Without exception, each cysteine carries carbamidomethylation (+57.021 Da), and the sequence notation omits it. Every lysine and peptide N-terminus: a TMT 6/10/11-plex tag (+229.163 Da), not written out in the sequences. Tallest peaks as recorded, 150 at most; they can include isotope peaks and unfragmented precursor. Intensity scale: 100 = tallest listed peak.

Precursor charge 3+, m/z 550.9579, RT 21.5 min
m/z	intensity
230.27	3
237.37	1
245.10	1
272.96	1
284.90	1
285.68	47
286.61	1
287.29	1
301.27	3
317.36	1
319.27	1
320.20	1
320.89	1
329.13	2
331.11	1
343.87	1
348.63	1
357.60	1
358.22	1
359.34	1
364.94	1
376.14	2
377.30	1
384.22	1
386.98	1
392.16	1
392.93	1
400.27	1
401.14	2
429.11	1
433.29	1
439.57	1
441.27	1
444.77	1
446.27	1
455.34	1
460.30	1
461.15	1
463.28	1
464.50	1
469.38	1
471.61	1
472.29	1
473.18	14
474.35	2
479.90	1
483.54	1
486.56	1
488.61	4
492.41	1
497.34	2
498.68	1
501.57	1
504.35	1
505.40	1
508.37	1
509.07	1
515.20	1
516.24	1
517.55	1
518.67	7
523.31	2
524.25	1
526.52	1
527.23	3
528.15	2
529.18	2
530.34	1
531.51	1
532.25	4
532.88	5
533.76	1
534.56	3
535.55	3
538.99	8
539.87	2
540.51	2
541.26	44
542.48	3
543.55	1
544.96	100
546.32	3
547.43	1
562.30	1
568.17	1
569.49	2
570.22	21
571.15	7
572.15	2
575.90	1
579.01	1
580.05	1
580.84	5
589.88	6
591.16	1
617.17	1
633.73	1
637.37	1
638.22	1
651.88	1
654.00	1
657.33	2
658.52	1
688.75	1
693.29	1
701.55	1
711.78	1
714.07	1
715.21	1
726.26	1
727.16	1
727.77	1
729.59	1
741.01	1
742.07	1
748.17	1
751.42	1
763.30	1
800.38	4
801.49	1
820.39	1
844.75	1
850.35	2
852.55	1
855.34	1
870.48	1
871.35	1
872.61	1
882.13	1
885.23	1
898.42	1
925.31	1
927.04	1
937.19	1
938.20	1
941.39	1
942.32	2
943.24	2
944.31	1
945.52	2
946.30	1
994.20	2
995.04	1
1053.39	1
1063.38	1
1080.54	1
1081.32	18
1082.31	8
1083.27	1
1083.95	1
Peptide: TSEDTSSGSPPK
ID confidence: 99%
Other candidates: nothing close
Elemental formula: C63[13C]8H117N15[15N]2O27; Share of listed intensity explained: 68%; Cleavages seen: 4 of 11; From protein: Apoptosis inhibitor 5 (Api5, O35841); Protein positions: 456-467; Observed mass: 1649.852 Da
Fragment annotation: y1 = 376.14; y2 = 473.18; y3 = 570.22; y3^2+ = 285.68; y4 = 657.33; b9 = 1081.32; b9^2+ = 541.26; b10^2+ = 589.88; b8-H2O^2+ = 488.61; b9-H2O^2+ = 532.25; b10-H2O^2+ = 580.84; p-H2O^3+ = 544.96; y1 isotope = 377.30; y2 isotope = 474.35; y3 isotope = 571.15; y4 isotope = 658.52; b9 isotope = 1082.31

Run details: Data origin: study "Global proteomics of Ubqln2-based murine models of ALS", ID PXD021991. The study covers Homo sapiens and Mus musculus. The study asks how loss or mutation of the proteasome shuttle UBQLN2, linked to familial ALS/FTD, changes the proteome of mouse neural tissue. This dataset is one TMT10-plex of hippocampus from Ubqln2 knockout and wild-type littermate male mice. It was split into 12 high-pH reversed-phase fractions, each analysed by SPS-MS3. Experimental condition: material: hippocampus; tmt channels: Ubqln2 knockout and wild type littermates mixed; method: TMT10-plex SPS-MS3, Orbitrap Fusion; fraction: 8. Digestion enzyme: trypsin. For these spectra the fragmentation method was CID. The fragment scans are low resolution (about ±0.5 m/z).